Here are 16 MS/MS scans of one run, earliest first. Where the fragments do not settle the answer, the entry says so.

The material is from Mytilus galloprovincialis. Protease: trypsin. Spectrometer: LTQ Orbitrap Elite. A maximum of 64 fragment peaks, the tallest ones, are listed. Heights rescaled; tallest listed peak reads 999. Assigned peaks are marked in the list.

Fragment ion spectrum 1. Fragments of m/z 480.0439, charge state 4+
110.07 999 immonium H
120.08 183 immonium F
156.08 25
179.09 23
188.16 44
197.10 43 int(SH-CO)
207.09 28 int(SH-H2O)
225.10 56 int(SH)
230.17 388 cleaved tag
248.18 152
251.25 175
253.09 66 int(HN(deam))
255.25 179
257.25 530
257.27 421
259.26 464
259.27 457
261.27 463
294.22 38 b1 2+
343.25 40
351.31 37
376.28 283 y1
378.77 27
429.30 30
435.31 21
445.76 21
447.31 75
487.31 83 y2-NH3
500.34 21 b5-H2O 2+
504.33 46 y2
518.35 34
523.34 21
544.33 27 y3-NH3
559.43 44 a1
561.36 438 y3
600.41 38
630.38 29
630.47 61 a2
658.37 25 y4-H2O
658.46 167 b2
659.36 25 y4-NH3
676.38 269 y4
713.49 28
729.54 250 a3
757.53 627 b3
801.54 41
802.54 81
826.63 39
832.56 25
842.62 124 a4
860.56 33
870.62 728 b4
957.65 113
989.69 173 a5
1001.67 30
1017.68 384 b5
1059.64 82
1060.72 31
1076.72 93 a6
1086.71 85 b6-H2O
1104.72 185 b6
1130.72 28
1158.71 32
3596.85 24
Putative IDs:
1) (tmt)-K(tmt)AVLFSHN(deam)GQK(tmt) (90%)
Observed mass: 1916.146 Da

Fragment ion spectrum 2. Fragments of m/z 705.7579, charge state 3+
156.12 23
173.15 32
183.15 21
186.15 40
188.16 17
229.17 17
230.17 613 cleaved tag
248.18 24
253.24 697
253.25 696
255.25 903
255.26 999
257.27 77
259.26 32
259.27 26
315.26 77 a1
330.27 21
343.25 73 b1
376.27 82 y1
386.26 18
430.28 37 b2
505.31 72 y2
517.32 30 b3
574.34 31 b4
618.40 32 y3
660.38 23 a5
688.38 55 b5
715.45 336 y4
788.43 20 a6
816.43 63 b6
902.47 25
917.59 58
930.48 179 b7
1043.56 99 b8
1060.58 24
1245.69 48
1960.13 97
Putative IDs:
1) (tmt)-LSSGNQNIK(tmt)PIEK(tmt) (99%)
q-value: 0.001; Observed mass: 2114.252 Da; Peptide ends: one end was not made by the enzyme

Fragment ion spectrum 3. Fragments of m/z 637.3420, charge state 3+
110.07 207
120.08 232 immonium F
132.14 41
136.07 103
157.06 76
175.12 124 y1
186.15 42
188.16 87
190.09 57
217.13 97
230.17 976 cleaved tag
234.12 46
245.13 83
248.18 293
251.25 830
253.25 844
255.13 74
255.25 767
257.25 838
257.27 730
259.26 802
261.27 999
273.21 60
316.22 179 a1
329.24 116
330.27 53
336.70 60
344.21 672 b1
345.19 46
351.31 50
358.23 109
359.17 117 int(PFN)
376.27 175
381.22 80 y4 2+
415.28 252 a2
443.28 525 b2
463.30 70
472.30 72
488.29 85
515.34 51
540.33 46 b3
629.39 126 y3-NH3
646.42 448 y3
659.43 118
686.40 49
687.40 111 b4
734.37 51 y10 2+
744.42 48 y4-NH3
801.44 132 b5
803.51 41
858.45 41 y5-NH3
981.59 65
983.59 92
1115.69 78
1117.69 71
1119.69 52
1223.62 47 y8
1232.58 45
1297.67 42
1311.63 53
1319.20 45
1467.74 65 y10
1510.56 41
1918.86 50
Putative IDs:
1) (tmt)-NVPFNFSNN(deam)NK(tmt)R (99%)
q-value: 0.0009; Observed mass: 1909.004 Da

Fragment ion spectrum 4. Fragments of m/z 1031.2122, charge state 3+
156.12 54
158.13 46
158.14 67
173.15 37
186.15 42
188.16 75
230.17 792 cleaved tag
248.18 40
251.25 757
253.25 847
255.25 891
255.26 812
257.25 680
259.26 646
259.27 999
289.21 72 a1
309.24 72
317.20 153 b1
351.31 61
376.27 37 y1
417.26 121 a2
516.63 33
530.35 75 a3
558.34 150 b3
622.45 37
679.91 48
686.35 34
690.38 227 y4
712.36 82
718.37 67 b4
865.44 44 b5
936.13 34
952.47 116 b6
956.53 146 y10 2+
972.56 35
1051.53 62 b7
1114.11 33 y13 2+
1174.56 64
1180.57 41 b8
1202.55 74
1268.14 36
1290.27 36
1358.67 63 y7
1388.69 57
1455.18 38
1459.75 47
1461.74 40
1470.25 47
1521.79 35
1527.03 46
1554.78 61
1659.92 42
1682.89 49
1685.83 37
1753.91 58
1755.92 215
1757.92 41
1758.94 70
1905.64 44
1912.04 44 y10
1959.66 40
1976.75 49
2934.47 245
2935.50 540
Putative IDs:
1) (tmt)-SQIC(cam)FSVEPVK(tmt)EC(cam)K(tmt)PGC(cam)K(tmt) and a sodium ion in place of a proton (+21.982 Da), position not fixed by the fragments (40%)
Observed mass: 3090.615 Da

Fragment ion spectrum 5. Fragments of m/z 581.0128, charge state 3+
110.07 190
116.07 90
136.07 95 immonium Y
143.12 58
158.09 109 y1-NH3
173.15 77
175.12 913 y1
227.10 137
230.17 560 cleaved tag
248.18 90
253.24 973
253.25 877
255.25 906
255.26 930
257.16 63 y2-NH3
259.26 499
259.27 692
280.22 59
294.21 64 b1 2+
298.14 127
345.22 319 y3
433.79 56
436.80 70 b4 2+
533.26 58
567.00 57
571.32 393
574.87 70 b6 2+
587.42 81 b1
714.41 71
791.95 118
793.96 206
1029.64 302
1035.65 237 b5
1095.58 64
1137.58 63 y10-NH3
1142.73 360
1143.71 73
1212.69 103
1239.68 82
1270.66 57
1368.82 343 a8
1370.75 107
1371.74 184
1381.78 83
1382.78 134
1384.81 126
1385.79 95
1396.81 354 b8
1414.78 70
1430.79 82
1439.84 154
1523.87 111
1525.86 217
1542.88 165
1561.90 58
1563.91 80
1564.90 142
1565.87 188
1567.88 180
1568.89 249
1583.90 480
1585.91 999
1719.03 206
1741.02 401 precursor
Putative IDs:
1) (tmt)-K(tmt)ITAYIPEAVR, carrying a sodium ion in place of a proton (+21.982 Da) at an undetermined site (90%)
Observed mass: 1740.017 Da

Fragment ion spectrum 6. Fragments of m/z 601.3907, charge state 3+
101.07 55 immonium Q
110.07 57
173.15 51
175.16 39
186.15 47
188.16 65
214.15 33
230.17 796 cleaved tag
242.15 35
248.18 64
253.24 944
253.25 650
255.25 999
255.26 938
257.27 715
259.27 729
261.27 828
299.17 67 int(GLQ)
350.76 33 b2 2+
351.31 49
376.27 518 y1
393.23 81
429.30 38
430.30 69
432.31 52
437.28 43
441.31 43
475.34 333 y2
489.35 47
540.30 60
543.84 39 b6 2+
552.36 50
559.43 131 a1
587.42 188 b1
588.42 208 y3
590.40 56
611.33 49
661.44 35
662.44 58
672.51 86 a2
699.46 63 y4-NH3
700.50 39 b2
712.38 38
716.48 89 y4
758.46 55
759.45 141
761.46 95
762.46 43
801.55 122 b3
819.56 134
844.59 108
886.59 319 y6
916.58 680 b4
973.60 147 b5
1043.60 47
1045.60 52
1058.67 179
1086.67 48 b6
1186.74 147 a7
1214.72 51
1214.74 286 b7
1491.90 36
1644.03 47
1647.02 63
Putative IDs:
1) (tmt)-K(tmt)LTN(deam)GLQLVK(tmt) (99%)
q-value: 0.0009; Observed mass: 1801.150 Da

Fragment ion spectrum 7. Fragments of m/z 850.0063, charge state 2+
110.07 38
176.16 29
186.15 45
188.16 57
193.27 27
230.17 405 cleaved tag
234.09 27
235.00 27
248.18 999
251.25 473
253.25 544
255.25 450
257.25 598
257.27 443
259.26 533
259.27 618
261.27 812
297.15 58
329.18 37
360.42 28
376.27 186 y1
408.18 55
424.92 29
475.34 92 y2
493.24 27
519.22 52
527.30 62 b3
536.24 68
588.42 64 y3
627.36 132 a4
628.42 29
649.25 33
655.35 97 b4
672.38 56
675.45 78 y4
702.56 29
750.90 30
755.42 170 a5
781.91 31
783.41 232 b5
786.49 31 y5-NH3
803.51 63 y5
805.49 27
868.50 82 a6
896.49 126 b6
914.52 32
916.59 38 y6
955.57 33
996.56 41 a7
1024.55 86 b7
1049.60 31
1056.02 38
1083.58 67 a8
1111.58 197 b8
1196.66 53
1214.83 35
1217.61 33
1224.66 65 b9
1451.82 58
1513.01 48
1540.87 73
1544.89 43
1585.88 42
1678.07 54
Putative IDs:
1) (tmt)-Q(-nh3)VSQQLQSLVK(tmt) (40%)
2) (tmt)-QVSQQ(-nh3)LQSLVK(tmt) (30%)
Observed mass: 1697.998 Da

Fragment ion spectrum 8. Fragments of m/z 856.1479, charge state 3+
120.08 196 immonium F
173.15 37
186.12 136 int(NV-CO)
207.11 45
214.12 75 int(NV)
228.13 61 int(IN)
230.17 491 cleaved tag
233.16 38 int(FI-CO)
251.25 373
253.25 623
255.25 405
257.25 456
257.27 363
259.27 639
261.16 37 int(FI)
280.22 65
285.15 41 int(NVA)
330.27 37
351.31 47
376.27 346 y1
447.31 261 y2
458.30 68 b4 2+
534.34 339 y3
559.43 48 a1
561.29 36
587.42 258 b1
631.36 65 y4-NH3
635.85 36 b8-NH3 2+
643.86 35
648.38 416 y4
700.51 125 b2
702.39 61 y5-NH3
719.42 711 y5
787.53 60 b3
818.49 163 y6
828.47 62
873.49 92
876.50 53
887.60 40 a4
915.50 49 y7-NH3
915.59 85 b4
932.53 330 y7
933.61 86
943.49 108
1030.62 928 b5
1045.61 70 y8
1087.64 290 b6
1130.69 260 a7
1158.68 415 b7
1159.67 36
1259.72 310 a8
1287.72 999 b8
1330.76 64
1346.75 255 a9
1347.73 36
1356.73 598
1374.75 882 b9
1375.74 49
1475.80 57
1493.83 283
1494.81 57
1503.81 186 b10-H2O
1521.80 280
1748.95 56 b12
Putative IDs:
1) (tmt)-K(tmt)ISQN(deam)GAESFINVANSAK(tmt) (99%)
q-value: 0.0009; Observed mass: 2565.422 Da

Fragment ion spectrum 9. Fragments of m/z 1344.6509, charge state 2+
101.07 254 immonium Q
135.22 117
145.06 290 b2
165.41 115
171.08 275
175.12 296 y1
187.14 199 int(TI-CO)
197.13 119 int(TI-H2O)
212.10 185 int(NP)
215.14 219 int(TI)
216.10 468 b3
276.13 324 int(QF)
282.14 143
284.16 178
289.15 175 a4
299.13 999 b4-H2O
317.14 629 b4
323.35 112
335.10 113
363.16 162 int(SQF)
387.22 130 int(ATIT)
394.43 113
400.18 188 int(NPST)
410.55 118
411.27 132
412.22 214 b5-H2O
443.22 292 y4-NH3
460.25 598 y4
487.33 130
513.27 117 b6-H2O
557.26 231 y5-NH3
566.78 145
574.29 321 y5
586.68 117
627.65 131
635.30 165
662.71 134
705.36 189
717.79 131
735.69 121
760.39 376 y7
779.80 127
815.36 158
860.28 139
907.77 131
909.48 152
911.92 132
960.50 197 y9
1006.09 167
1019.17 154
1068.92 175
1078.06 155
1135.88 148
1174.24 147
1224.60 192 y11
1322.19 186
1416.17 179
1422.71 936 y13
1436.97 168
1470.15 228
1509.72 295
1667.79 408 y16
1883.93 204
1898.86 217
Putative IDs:
1) SGATITSQFQSASPTTYSLSVNPSTR (90%)
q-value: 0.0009; Observed mass: 2687.287 Da

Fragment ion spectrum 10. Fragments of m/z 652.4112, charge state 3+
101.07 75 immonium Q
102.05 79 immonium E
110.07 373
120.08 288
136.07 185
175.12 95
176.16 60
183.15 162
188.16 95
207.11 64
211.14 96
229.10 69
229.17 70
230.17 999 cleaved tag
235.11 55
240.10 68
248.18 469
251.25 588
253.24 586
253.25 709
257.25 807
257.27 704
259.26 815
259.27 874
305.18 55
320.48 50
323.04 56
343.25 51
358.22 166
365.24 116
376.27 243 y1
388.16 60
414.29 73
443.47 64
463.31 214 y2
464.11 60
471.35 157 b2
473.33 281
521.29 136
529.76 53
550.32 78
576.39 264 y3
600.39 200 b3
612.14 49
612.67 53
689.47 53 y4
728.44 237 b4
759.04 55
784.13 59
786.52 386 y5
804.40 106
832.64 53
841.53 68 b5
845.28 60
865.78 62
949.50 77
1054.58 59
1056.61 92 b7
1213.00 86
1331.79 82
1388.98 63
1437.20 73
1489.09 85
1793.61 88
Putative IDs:
1) K(tmt)LEQLSQIPIISK(tmt) (98%)
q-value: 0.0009; Observed mass: 1954.212 Da

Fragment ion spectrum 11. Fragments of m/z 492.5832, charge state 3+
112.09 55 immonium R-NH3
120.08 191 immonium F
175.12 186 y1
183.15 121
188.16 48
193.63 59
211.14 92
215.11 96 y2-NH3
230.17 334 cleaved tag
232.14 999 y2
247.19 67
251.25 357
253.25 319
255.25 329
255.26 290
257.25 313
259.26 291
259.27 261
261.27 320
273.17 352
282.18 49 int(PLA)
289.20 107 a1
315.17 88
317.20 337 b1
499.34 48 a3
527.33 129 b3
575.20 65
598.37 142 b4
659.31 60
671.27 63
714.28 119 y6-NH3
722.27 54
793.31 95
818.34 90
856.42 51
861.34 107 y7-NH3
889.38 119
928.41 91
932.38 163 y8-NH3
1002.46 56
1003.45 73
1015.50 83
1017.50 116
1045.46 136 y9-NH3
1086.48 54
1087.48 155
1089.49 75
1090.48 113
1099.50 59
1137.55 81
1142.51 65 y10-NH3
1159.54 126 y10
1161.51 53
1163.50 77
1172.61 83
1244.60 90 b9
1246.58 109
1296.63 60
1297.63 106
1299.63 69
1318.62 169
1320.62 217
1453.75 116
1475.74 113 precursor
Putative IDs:
1) (tmt)-SPLAFSFQDGR + a sodium ion in place of a proton (+21.982 Da) (site open) (90%)
Observed mass: 1474.728 Da

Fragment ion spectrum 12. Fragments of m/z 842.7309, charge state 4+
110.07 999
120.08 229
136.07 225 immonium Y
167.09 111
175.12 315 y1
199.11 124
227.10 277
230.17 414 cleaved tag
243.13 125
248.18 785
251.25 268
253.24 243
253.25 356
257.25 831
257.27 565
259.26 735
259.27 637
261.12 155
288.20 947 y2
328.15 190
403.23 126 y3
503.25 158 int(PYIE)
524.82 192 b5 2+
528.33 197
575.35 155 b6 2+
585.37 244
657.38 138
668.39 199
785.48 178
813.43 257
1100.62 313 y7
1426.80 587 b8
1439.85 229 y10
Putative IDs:
1) (tmt)-K(tmt)GQLYTYNPYIEIIIPNK(tmt)EN(deam)IR (90%)
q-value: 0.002; Observed mass: 3366.894 Da

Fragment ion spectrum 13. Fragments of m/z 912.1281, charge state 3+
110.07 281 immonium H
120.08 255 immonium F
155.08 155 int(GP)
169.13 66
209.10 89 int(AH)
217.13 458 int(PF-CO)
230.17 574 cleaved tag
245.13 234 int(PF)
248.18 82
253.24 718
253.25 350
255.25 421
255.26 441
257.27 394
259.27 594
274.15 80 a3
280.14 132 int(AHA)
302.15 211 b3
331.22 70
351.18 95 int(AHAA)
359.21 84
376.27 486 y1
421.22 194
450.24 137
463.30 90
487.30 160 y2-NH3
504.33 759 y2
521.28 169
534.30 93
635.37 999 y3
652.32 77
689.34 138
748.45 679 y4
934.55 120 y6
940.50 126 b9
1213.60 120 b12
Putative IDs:
1) FGPFIGLAHAAMTAEGDNSVLMQK(tmt) (90%)
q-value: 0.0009; Observed mass: 2733.362 Da

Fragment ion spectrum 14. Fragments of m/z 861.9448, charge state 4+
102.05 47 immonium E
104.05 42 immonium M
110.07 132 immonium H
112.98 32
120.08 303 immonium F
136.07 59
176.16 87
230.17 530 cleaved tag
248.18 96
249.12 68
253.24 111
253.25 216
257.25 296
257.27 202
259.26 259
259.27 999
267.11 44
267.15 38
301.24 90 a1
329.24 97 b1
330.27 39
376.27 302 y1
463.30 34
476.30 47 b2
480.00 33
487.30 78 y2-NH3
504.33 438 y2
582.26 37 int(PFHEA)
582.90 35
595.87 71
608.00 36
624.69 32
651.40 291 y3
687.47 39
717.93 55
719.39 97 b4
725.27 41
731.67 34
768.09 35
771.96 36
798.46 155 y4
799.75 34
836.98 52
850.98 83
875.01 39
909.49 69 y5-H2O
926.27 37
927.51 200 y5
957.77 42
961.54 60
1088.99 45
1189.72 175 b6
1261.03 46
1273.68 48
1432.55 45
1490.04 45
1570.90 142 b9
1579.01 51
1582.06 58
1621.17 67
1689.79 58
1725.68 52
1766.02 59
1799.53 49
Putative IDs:
1) (tmt)-VFNELK(tmt)PFHEAQSGDEMVEFFQK(tmt) selected as M+1 (45%)
2) (tmt)-VFNELK(tmt)PFHEAQ(deam)SGDEMVEFFQK(tmt) (10%)
Observed mass: 3443.750 Da (M+1 peak)

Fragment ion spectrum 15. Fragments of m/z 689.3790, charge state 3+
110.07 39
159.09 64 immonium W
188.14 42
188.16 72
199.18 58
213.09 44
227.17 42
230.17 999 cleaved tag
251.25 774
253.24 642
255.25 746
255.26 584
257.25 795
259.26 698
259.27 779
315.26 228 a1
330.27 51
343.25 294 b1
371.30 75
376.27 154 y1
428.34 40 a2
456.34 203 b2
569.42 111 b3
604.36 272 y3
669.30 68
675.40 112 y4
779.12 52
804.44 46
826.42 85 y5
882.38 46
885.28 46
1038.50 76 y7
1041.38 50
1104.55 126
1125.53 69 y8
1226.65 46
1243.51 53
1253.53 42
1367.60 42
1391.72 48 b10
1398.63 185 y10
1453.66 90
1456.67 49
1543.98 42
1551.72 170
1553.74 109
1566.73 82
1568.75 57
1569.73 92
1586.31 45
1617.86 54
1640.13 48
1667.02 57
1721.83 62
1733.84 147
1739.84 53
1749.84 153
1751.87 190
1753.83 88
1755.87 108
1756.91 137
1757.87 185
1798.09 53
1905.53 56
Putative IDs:
1) (tmt)-IILVSWSPDEAPMK(tmt), carrying a sodium ion in place of a proton (+21.982 Da) at an undetermined site (90%)
Observed mass: 2065.115 Da

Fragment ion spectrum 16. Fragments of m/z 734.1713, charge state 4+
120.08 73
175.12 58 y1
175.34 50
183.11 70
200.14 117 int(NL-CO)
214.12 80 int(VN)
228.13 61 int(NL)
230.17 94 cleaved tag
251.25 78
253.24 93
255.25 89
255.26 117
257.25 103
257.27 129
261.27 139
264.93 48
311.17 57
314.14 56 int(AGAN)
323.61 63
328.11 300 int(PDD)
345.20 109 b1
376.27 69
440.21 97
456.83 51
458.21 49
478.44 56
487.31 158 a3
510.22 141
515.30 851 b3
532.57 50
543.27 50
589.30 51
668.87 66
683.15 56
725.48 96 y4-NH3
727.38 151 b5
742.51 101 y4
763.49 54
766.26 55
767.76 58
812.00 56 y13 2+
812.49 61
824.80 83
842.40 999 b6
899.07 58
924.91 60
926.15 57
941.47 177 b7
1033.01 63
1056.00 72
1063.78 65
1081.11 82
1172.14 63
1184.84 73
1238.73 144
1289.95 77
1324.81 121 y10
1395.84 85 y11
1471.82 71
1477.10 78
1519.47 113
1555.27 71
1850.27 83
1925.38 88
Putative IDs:
1) (tmt)-N(deam)GIPDDVTAVVNLAGANILNPLK(tmt)R (90%)
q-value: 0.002; Observed mass: 2932.656 Da